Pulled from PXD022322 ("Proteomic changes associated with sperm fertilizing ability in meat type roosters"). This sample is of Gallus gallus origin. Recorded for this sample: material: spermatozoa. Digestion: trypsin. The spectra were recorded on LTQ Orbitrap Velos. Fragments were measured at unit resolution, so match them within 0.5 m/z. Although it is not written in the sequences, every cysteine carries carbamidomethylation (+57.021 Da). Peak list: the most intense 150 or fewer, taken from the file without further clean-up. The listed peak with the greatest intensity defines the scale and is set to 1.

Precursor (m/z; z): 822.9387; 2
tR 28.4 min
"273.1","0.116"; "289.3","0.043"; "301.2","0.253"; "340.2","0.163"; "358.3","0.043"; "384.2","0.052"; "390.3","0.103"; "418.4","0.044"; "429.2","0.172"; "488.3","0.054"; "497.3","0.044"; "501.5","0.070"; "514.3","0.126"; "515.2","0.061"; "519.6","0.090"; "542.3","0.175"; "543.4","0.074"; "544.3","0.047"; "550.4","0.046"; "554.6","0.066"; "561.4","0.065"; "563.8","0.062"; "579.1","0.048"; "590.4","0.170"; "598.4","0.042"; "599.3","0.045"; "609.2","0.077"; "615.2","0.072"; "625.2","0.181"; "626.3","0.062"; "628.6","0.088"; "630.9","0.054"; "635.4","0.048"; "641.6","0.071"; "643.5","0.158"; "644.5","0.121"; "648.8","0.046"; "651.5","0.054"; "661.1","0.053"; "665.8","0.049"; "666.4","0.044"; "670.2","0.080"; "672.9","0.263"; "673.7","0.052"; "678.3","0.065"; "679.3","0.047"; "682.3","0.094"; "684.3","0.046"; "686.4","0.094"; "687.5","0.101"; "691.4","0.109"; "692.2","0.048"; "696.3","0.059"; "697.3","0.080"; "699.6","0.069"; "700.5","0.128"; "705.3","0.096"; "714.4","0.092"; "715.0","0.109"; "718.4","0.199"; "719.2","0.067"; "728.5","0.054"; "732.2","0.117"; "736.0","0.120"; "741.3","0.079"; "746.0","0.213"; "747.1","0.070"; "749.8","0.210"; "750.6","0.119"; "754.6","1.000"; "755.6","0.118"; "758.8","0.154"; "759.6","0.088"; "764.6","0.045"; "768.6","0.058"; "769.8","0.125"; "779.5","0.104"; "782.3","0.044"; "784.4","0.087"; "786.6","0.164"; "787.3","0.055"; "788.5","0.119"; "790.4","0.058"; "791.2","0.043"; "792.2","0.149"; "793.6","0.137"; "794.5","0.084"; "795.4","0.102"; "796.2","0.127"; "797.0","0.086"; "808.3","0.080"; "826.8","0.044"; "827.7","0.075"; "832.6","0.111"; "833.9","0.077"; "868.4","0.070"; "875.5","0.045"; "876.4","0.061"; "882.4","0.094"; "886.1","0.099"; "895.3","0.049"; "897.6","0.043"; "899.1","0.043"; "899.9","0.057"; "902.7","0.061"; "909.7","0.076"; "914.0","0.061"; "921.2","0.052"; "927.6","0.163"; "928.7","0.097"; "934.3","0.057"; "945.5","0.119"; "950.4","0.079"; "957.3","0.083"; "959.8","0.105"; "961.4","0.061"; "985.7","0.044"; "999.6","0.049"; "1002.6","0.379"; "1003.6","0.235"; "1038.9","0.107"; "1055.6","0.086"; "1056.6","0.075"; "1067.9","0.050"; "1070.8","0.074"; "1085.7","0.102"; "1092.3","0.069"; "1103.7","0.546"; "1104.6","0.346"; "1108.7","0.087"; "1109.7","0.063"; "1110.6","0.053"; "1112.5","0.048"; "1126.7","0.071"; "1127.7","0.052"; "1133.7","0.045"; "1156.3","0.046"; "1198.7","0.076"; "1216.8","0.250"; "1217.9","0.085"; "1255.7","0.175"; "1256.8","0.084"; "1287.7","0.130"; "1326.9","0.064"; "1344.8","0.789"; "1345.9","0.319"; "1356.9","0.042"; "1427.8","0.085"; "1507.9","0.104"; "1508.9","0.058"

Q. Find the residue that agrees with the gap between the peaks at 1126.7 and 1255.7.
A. Spacing 129.0 -> glutamate (E), residue mass 129.0.

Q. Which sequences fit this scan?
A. {"HYGALTGLNKAETAAK": "99%"}

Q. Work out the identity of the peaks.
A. y3 = 289.3 | y4 = 390.3 | y6 = 590.4 | y7 = 718.4 | y8 = 832.6 | y9 = 945.5 | y10 = 1002.6 | y11 = 1103.7 | y12 = 1216.8 | y13 = 1287.7 | y14 = 1344.8 | y14++ = 672.9 | y15 = 1507.9 | y15++ = 754.6 | b2 = 301.2 | b3 = 358.3 | b4 = 429.2 | b5 = 542.3 | b6 = 643.5 | b10 = 1055.6 | b11 = 1126.7 | b12 = 1255.7 | b13 = 1356.9 | b14 = 1427.8 | y10-NH3 = 985.7 | y11-H2O = 1085.7 | y12-H2O = 1198.7 | b3-H2O = 340.2 | b7-H2O = 682.3 | b11-H2O = 1108.7 | a5 = 514.3 | b7 or y7-H2O = 700.5 | y9-H2O or b9 = 927.6 | b5 isotope = 543.4 | y7 isotope = 719.2 | y10 isotope = 1003.6 | y11 isotope = 1104.6 | b11 isotope = 1127.7 | y12 isotope = 1217.9 | b12 isotope = 1256.8 | y14 isotope = 1345.9 | y15 isotope = 1508.9

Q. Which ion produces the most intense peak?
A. Identity of m/z 754.6: y15++ - the last 15 residues (YGALTGLNKAETAAK), charge 2+.

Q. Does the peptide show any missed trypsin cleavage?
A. 1, after K10.

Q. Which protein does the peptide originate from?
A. Phosphoglycerate mutase 1 (PGAM1, Q5ZLN1), residues 91 to 106.

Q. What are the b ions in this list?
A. b2, b3, b4, b5, b6, b10, b11, b12, b13 and b14.